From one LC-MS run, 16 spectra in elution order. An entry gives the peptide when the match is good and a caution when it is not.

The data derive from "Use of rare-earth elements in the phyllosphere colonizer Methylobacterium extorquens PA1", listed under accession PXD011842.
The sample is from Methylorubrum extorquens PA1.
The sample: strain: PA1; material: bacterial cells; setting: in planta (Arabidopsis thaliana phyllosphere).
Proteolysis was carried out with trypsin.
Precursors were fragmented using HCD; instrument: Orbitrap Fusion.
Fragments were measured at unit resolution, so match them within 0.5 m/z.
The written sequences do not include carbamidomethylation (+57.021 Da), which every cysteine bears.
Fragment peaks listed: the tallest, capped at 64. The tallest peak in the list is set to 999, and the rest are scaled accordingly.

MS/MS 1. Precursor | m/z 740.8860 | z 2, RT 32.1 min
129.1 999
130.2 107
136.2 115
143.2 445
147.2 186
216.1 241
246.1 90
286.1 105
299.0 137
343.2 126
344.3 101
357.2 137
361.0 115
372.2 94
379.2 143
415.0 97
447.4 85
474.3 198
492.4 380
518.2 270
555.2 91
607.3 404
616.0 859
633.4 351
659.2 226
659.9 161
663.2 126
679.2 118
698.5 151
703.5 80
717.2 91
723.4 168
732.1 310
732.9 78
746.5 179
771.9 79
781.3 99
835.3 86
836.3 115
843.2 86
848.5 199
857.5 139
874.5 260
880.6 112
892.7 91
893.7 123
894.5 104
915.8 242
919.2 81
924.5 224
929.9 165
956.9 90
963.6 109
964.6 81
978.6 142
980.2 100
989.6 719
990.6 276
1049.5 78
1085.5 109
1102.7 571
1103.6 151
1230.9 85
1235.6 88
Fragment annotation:
y1 147.2
y2 246.1
y4 447.4
y5 518.2
y6 633.4
y7 746.5
y8 874.5
y9 989.6
y10 1102.7
y11^2 616.0
b3 379.2
b4 492.4
b5 607.3
b7 848.5
b8 963.6
b11 1235.6
y1-H2O 129.1
y8-NH3 857.5
b4-H2O 474.3
precursor-H2O^2 732.1
b8+i 964.6
y9+i 990.6
Top candidate: YSKLDQIN[+0.9840]ASNVK (prob. 0.99)
PTMs: deamidation on N8
Elemental formula: C64H105N17O23
Explained intensity: 56%
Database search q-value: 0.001
Measured neutral mass: 1479.757 Da

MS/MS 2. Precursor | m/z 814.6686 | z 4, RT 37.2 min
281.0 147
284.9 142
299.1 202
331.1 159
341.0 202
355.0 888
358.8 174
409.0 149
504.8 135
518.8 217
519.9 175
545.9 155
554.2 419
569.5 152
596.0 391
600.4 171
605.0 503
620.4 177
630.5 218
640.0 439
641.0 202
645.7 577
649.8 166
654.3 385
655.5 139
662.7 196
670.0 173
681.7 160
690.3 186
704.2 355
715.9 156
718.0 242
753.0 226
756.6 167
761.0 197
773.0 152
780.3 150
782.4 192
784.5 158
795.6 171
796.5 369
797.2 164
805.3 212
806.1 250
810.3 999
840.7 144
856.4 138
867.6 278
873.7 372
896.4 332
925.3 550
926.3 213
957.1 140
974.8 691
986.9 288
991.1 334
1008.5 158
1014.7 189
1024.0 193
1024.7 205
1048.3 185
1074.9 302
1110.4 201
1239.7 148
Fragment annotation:
y8 867.6
y12 1239.7
y12^2 620.4
y13^2 670.0
y16^2 795.6
y18^2 896.4
y19^2 925.3
y20^2 974.8
y21^2 1024.0
y22^2 1074.9
y23^2 1110.4
b9^2 518.8
b10^2 554.2
b11^2 605.0
b12^2 654.3
b13^2 704.2
b19^3 640.0
Top candidate: VDASQIREHATVVGSDGGHVGTVDHVGKGEIK isolated at M+1 (prob. 0.90)
PTMs: none
Elemental formula: C137H224N44O48
Explained intensity: 33%
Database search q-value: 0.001
Measured neutral mass: 3254.645 Da (M+1 peak)

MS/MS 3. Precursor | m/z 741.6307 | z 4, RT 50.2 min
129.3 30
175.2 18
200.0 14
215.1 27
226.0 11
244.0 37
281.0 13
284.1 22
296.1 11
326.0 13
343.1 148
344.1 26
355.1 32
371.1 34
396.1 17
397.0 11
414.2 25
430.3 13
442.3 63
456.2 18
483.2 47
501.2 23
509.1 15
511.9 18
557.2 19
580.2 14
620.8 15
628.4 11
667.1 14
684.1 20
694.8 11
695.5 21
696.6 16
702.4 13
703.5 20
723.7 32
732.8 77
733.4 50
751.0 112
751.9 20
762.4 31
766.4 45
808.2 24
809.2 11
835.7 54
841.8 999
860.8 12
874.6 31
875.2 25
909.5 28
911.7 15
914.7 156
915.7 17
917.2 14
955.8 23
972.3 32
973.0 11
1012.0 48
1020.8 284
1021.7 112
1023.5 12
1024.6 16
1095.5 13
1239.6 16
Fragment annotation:
y15^2 751.0
y15^3 501.2
y19^2 914.7
y20^2 972.3
y21^2 1020.8
y24^3 766.4
y26^3 841.8
y27^3 874.6
y29^3 955.8
b2 215.1
b3 343.1
b4 442.3
a4 414.2
Top candidate: VDQVPEGAKPN[+0.9840]GAAQPAGSGDRVFASPLAR (prob. 0.95)
PTMs: deamidation on N11
Elemental formula: C127H203N39O43
Explained intensity: 62%
Measured neutral mass: 2962.494 Da

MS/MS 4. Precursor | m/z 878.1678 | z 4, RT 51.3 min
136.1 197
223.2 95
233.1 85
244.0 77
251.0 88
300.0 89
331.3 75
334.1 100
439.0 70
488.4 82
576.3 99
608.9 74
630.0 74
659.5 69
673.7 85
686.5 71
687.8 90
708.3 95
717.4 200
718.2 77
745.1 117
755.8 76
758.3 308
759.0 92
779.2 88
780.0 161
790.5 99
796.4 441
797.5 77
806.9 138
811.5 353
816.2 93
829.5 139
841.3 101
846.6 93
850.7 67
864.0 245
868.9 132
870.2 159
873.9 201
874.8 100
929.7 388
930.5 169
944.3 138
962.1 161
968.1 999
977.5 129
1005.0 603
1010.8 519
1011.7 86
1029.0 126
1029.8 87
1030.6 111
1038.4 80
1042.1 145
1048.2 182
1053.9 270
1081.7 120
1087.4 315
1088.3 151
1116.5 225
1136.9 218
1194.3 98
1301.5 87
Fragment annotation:
y2 244.0
y3 331.3
y7 717.4
y11^2 608.9
y12^2 659.5
y15^2 780.0
y17^2 864.0
y18^2 944.3
y18^3 630.0
y20^2 1029.0
y20^3 686.5
y22^2 1136.9
y22^3 758.3
y23^3 796.4
y27^3 929.7
y28^3 968.1
y29^3 1010.8
y30^3 1053.9
y31^3 1087.4
b2 251.0
b14^2 755.8
b24^3 846.6
b2-H2O 233.1
b3-H2O 334.1
a2 223.2
precursor-H2O^4 873.9
imm Y 136.1
y7+i 718.2
Top candidate: YSTEQN[+0.9840]GEDVNSKGICPAALGTKDQQPAAFSPK (prob. 0.80) / YSTEQ[+0.9840]NGEDVNSKGICPAALGTKDQQPAAFSPK (prob. 0.10) / YSTEQNGEDVN[+0.9840]SKGICPAALGTKDQQPAAFSPK (prob. 0.05)
Measured neutral mass: 3508.642 Da

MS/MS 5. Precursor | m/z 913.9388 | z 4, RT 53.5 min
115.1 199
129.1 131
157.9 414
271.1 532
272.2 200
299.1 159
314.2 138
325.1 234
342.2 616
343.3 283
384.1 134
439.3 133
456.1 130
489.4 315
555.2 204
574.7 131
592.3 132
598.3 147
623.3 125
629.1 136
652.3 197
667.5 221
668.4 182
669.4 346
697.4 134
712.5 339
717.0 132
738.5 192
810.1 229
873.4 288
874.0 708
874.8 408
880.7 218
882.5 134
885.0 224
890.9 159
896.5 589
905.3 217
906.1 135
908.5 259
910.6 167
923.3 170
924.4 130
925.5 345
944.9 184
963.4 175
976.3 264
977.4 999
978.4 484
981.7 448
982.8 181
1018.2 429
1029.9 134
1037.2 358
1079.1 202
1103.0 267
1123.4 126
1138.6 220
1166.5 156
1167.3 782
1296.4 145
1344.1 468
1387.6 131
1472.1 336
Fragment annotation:
y10 977.4
y10^2 489.4
y15^2 717.0
y19^2 873.4
y20^2 923.3
y22^2 1037.2
y23^2 1103.0
y25^2 1166.5
y29^2 1344.1
y30^3 925.5
b1 157.9
b2 271.1
b3 342.2
b5 456.1
b7 712.5
b19^2 905.3
y1-H2O 129.1
b3-NH3 325.1
b5-NH3 439.3
a3 314.2
y30^2 or b30^2 1387.6
y10+i 978.4
Top candidate: [+43.0058]-NLAGGQQPASPGTVGAMNNVGAGQGVGNKPGSDQTSSAK (prob. 0.40) / something else (prob. 0.60)
Measured neutral mass: 3651.726 Da

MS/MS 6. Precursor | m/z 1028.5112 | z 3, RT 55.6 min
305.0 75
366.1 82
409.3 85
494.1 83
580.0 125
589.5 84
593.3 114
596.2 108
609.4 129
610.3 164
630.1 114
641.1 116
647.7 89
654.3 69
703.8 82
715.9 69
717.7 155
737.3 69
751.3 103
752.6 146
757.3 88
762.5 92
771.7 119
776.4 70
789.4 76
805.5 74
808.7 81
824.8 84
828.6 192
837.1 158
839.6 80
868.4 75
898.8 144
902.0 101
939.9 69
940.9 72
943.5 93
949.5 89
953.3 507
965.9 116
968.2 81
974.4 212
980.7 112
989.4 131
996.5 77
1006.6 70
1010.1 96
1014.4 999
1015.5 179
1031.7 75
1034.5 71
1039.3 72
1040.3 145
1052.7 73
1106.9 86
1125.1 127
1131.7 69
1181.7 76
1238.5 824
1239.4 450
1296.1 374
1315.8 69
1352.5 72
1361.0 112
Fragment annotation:
y18^2 898.8
y20^2 996.5
y21^2 1040.3
y25^2 1238.5
y26^2 1296.1
b4 494.1
b5 609.4
b14^2 or y16^2 771.7
Top candidate: [+43.0058]-ALHEDPAVESPVRPATRNPQLVGEGASDAG (prob. 0.40) / something else (prob. 0.60)
Measured neutral mass: 3082.512 Da

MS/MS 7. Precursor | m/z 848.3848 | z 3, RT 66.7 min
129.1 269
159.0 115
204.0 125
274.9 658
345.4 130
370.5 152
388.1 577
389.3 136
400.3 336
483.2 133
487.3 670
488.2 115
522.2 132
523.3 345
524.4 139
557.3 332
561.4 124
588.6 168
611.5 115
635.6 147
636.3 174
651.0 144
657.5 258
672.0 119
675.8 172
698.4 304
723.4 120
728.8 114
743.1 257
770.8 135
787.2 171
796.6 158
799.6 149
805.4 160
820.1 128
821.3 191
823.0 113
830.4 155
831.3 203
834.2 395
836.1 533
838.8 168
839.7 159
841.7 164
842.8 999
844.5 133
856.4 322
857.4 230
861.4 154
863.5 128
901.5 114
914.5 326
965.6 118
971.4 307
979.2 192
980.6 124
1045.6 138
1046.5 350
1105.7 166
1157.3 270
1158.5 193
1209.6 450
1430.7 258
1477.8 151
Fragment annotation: no assignments
Top candidate: not identified
Measured neutral mass: 2542.133 Da

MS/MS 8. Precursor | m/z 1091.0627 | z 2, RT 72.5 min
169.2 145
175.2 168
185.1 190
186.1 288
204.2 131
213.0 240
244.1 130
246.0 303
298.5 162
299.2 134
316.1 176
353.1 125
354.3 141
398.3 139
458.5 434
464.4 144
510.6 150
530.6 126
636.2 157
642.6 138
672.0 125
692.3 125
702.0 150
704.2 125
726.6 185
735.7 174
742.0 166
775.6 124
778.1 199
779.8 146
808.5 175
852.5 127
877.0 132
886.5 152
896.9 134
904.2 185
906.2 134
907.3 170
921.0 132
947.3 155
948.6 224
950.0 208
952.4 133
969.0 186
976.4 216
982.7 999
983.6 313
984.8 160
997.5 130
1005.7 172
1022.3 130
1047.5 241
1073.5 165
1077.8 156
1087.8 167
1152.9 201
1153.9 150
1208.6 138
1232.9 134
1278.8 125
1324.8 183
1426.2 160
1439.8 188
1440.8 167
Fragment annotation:
y1 175.2
y2 246.0
y4 458.5
y6 642.6
y9 982.7
y11 1152.9
y13 1324.8
y14 1439.8
b2 213.0
b4 398.3
b13-H2O 1278.8
a2 185.1
a9 886.5
y9+i 983.6
y11+i 1153.9
y14+i 1440.8
Top candidate: LVGQESQN[+0.9840]GDGLPENAILVAR (prob. 0.95)
PTMs: deamidation on N8
Elemental formula: C92H153N27O34
Explained intensity: 35%
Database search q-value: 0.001
Protein match: phosphoenolpyruvate--protein phosphotransferase (ptsP, A0A2N9AWY4)
Measured neutral mass: 2180.111 Da

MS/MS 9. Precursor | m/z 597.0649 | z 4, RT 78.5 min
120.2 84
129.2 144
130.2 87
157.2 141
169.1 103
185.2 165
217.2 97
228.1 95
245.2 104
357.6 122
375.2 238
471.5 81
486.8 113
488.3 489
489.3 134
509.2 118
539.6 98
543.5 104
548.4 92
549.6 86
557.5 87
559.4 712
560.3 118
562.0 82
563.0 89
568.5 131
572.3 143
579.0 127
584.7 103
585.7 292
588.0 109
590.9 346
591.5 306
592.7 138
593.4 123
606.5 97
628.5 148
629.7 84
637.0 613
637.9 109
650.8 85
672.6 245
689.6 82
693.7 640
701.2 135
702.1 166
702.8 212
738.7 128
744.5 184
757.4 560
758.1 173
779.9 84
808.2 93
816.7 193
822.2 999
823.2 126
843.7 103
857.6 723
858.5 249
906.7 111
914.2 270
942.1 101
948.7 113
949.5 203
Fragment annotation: no assignments
Top candidate: no peptide assigned
Measured neutral mass: 2384.230 Da

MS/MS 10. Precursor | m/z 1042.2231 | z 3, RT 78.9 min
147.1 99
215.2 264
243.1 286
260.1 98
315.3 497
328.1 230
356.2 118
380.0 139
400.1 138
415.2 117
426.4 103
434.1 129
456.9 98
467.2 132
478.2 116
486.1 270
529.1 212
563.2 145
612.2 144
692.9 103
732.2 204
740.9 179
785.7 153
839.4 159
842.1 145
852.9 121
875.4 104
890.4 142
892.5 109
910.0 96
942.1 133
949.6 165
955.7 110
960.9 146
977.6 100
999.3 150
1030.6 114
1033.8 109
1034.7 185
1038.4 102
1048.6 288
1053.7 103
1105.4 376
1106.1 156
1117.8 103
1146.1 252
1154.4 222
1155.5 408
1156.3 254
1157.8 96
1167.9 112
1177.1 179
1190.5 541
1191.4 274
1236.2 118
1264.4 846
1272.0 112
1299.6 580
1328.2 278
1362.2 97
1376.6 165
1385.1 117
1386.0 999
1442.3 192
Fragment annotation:
y7^2 380.0
y16^2 785.7
y17^2 842.1
y20^2 955.7
y22^2 1048.6
y23^2 1105.4
y24^2 1155.5
y25^2 1190.5
y26^2 1264.4
y27^2 1299.6
y28^2 1328.2
y29^2 1385.1
b4 243.1
b5 356.2
b12 1030.6
y8-H2O 839.4
Top candidate: GGGALNGAFAVN[+0.9840]NAGAVIGTTSPGVIVVSGPSRR (prob. 0.50) / GGGALNGAFAVNN[+0.9840]AGAVIGTTSPGVIVVSGPSRR (prob. 0.30) / something else (prob. 0.20)
Measured neutral mass: 3123.647 Da

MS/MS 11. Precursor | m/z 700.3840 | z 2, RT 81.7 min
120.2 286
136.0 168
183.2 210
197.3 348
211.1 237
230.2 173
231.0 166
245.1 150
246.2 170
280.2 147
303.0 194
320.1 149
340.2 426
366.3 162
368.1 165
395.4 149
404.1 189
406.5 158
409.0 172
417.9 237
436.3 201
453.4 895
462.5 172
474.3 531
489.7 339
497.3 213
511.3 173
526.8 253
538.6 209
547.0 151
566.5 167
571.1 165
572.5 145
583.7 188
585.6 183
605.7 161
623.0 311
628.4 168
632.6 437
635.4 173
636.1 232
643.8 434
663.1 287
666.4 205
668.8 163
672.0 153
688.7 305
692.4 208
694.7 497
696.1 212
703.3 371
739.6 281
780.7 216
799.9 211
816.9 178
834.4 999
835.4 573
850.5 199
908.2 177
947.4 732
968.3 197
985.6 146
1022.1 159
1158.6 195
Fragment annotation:
y2 246.2
y4 404.1
y6 666.4
y8 834.4
y8^2 417.9
y9 947.4
y9^2 474.3
y12^2 643.8
b2 211.1
b4 453.4
b5 566.5
a2 183.2
imm F 120.2
y8+i 835.4
Top candidate: IPLELPAFN[+0.9840]GTAR (prob. 0.95)
PTMs: deamidation on N9
Elemental formula: C64H102N16O19
Explained intensity: 35%
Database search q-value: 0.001
Protein match: Alpha-2-macroglobulin family protein (KEC54_08140, A0AAX3WL24)
Measured neutral mass: 1398.753 Da

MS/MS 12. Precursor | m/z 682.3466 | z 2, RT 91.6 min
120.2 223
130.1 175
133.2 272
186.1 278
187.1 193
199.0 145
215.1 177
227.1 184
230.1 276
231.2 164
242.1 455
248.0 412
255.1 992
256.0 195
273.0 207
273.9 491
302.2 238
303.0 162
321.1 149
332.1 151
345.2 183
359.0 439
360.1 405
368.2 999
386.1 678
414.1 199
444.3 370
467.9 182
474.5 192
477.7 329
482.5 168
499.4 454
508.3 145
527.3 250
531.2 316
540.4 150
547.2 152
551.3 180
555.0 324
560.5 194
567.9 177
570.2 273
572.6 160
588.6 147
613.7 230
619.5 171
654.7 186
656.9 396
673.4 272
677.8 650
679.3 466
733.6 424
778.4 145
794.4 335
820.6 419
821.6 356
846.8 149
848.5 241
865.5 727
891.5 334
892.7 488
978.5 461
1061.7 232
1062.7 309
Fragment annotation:
y1 133.2
y2 248.0
y5 551.3
y6 679.3
y7 794.4
y8 865.5
y9 978.5
b2 186.1
b3 273.0
b4 386.1
b5 499.4
y2-H2O 230.1
y8-NH3 848.5
b3-H2O 255.1
b4-H2O 368.2
precursor-H2O^2 673.4
imm F 120.2
Top candidate: [+43.0058]-AASLLADKVGFDN (prob. 0.90)
PTMs: carbamylation on the N-terminus
Elemental formula: C59H94N16O21
Explained intensity: 38%
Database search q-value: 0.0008
Measured neutral mass: 1362.679 Da

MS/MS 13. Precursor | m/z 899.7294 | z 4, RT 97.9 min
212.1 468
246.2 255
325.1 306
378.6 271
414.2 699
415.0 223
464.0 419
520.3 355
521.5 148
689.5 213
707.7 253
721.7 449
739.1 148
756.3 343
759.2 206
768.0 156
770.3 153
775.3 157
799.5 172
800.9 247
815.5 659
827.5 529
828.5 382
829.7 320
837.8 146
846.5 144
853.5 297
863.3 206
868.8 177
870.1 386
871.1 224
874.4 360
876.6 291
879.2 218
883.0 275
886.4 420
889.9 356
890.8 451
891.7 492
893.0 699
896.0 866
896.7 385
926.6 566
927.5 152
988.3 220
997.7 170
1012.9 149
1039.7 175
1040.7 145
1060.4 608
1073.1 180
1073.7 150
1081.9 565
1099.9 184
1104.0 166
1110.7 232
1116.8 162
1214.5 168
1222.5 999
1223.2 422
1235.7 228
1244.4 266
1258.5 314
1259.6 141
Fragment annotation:
y2 246.2
y6 689.5
y9 1073.7
y18^2 1081.9
y18^3 721.7
y22^3 853.5
b7 756.3
b8 827.5
b8^2 414.2
b9 926.6
b9^2 464.0
b10 1039.7
b10^2 520.3
b11 1110.7
b16^2 846.5
a8 799.5
b9+i 927.5
b10+i 1040.7
Top candidate: HGFTSLLAVIAPNLPCKPNTLMFNK[+43.0058]VTINDAR (prob. 0.35) / HGFTSLLAVIAPNLPCK[+43.0058]PNTLMFNKVTINDAR (prob. 0.05) / something else (prob. 0.60)
Measured neutral mass: 3594.888 Da

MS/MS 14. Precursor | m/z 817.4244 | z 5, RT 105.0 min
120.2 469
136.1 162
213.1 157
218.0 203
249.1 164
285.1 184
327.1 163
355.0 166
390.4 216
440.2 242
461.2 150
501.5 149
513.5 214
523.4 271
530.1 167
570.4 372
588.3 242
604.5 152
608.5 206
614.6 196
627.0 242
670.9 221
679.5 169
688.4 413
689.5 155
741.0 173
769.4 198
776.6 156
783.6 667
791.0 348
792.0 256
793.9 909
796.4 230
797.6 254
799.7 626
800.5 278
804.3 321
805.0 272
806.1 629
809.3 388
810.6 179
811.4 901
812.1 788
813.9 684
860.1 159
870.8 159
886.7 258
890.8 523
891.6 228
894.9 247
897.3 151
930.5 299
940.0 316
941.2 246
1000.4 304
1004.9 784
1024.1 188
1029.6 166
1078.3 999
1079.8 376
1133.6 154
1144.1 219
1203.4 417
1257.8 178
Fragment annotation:
y2 218.0
y7 688.4
y9 930.5
y10 1029.6
y15^2 776.6
y16^2 805.0
b3 440.2
b6 804.3
b11^2 741.0
b12^2 769.4
b15^2 940.0
b16^2 1004.9
b17^2 1078.3
precursor-H2O^5 813.9
imm F 120.2
imm Y 136.1
y7+i 689.5
Top candidate: FYEVHKERPFFGELVEFMTSGPVVVQVLEGENAVAK isolated at M+1 (prob. 0.90)
PTMs: none
Elemental formula: C189H285N45O54S
Explained intensity: 30%
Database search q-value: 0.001
Protein match: Nucleoside diphosphate kinase (ndk, A9W4A4)
Measured neutral mass: 4082.086 Da (M+1 peak)

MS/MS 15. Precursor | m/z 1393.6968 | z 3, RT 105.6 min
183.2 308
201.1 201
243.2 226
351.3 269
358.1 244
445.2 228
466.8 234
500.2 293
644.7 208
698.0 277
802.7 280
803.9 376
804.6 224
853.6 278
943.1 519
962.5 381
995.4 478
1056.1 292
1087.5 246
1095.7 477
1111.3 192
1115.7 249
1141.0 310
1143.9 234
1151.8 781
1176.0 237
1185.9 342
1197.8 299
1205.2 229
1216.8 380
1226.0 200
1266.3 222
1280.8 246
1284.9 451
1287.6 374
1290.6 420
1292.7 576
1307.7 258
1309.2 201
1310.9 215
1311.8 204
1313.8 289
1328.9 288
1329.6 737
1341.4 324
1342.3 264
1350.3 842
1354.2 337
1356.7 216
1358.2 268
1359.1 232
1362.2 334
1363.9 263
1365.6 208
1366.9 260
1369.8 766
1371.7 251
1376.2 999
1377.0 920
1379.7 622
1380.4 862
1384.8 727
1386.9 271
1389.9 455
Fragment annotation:
y4 500.2
y10 1095.7
y12 1280.8
y15^2 802.7
b2 201.1
b2-H2O 183.2
a13 1365.6
Top candidate: LSIDEMQGGTFTITNGGIYGSLMSTPILNAPQSGILGMHR isolated at M+1 (prob. 0.40) / something else (prob. 0.60)
Measured neutral mass: 4178.069 Da (M+1 peak)

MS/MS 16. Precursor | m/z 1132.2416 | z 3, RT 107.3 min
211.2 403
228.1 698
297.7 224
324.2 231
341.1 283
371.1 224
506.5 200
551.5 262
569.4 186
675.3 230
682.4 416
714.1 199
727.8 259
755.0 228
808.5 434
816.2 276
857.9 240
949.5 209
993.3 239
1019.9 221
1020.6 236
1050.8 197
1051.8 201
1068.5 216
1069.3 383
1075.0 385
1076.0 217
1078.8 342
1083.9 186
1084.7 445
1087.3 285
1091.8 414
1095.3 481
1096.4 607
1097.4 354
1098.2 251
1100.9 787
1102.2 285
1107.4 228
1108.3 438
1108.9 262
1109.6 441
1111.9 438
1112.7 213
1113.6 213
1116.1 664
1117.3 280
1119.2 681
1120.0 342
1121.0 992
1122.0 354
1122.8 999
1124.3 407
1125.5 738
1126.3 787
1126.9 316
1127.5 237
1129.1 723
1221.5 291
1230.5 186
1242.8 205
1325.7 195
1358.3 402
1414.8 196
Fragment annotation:
y8 808.5
y10 1051.8
y11 1122.8
y15^2 755.0
y20^2 1019.9
y21^2 1069.3
y24^2 1242.8
b2 228.1
b5 569.4
b6 682.4
b3-H2O 341.1
precursor-H2O^3 1126.3
Top candidate: LNMPIIASAMDTVTEAPMAIAMAQN[+0.9840]GGLGVIHR (prob. 0.85) / something else (prob. 0.15)
PTMs: deamidation on N25
Elemental formula: C145H244N40O45S4
Explained intensity: 22%
Protein match: Inosine-5'-monophosphate dehydrogenase (guaB, A0A1S1P243)
Measured neutral mass: 3393.703 Da